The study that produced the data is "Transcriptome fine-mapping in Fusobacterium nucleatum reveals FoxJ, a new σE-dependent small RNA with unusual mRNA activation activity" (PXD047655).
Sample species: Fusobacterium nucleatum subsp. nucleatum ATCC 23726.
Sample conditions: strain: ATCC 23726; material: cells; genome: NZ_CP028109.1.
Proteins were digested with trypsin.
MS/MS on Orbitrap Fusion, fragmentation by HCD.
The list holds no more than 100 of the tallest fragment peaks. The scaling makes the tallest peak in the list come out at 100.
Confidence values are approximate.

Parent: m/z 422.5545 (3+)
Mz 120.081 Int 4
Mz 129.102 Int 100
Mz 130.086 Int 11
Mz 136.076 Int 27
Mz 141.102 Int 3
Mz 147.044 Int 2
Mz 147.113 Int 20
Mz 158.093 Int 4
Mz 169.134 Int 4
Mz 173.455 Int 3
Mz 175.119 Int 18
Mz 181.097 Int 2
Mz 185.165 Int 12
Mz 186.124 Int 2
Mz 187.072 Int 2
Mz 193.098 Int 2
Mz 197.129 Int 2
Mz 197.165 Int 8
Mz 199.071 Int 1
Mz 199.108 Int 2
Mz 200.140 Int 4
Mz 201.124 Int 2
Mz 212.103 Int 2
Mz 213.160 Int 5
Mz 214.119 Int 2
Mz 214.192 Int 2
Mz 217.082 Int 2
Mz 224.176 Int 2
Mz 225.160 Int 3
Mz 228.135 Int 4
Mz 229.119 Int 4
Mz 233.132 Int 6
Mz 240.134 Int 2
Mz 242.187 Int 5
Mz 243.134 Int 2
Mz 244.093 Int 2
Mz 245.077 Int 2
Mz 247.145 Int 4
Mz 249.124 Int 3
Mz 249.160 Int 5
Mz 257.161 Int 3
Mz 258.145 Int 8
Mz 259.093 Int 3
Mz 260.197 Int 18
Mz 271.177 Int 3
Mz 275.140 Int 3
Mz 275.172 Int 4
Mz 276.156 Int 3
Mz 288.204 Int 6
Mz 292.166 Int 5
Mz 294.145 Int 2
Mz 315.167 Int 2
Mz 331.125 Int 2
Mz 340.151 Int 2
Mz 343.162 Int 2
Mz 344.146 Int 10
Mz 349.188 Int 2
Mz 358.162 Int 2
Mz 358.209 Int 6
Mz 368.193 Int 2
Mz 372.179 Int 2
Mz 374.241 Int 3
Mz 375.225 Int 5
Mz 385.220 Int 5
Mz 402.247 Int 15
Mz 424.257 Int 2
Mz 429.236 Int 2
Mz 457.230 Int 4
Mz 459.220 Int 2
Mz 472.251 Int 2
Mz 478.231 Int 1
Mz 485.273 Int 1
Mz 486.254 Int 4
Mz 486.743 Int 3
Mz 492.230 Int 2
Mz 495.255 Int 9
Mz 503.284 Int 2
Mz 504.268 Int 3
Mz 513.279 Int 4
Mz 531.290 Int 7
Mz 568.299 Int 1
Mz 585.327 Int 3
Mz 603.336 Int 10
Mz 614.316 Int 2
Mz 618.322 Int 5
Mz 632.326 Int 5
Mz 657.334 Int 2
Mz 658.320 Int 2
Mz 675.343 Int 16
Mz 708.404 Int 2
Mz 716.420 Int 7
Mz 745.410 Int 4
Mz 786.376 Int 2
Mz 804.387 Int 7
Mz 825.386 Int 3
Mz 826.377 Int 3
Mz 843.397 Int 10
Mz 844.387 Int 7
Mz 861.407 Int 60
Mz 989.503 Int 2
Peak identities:
- 175.119: y1
- 288.204: y2
- 402.247: y3
- 531.290: y4
- 618.322: y5
- 675.343: y6
- 804.387: y7
- 861.407: y8
- 989.503: y9
- 495.255: y9(2+)
- 158.093: y1-NH3
- 271.177: y2-NH3
- 385.220: y3-NH3
- 513.279: y4-H2O
- 657.334: y6-H2O
- 658.320: y6-NH3
- 786.376: y7-H2O
- 843.397: y8-H2O
- 844.387: y8-NH3
- 486.254: y9-H2O(2+)
- 486.743: y9-NH3(2+)
- 249.160: a2
- 244.093: internal GEG
- 315.167: internal KGE
- 331.125: internal SEN
- 349.188: internal YKG
- 478.231: internal YKGE
- 136.076: imm. Y
First choice: IYKGEGSENLR, 99%
Chemical formula: C54H88N16O19 | Precursor error: +0.4 ppm | Explained intensity: 38% | Bonds covered: 9 of 10 | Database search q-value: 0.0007 | Organism: Fusobacterium nucleatum
Likely also present: VLEEVQK/2 at m/z 422.74, with y1 147.113, b2 213.160, y2 275.172, y3 374.241, y4 503.284, y5 632.326, y6 745.410